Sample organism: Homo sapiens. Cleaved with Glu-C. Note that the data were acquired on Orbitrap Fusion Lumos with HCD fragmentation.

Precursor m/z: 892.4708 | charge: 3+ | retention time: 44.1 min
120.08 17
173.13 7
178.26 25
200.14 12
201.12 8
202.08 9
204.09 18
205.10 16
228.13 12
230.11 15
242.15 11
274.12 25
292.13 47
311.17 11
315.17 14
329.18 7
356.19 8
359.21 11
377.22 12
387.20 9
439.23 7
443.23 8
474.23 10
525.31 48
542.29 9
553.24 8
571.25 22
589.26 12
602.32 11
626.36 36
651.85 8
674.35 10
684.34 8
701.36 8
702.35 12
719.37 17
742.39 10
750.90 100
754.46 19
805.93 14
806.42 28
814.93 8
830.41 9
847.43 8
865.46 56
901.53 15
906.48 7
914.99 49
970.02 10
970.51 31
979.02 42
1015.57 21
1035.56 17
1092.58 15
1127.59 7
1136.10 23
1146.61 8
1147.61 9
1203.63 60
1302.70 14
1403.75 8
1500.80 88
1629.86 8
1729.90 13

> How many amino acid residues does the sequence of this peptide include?
25 residues.

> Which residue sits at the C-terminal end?
Valine [V].

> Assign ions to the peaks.
- y5, 525.31
- y6, 626.36
- y7, 754.46
- y8, 901.53
- y9, 1015.57
- y10, 1146.61
- y11, 1203.63
- y11^2, 602.32
- y12, 1302.70
- y12^2, 651.85
- y13, 1403.75
- y14, 1500.80
- y14^2, 750.90
- y15^2, 814.93
- y16, 1729.90
- y16^2, 865.46
- y17^2, 914.99
- y18^2, 979.02
- y19^2, 1035.56
- y20^2, 1092.58
- y21^2, 1136.10
- b2, 205.10
- b3, 292.13
- b7, 719.37
- b8, 847.43
- y14-NH3^2, 742.39
- y15-H2O^2, 805.93
- y15-NH3^2, 806.42
- y17-NH3^2, 906.48
- y18-H2O^2, 970.02
- y18-NH3^2, 970.51
- y21-NH3^2, 1127.59
- b3-H2O, 274.12
- b4-H2O, 387.20
- b5-H2O, 474.23
- b6-NH3, 589.26
- b7-H2O, 701.36
- b7-NH3, 702.35
- b8-NH3, 830.41
- internal-SL-CO, 173.13
- internal-NL-CO, 200.14
- internal-SL, 201.12
- internal-SN, 202.08
- internal-NL, 228.13
- internal-TQ, 230.11
- internal-LQ, 242.15
- internal-QVT-H2O, 311.17
- internal-LSN, 315.17
- internal-QVT, 329.18
- internal-NLQ, 356.19
- internal-FKT-H2O, 359.21
- internal-FKT, 377.22
- internal-SNLQ, 443.23
- immonium F, 120.08
- y10+i, 1147.61

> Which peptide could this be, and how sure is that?
FGSLSNLQVTQPTVGMNFKTPRGPV, probability 99%

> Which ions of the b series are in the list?
b2, b3, b7 and b8.